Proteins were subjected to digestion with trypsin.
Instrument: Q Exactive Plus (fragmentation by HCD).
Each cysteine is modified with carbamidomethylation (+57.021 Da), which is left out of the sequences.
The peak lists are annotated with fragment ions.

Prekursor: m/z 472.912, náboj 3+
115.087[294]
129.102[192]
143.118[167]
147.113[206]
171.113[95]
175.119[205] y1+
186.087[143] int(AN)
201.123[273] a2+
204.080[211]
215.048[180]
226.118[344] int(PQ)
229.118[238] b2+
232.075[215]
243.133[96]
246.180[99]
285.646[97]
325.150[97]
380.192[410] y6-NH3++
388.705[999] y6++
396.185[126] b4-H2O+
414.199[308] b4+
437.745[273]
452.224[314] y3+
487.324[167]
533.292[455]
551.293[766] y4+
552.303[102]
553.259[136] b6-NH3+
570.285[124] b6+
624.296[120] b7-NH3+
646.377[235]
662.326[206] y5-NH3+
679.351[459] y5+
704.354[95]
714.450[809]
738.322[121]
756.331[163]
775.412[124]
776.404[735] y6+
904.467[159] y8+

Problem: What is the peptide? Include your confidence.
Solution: VEANVGAPQVNYR (99%)

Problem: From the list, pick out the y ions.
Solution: y1, y3, y4, y5, y6 and y8.

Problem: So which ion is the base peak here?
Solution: mz=388.705; ion=y6++; description=the last 6 residues (PQVNYR), charge 2+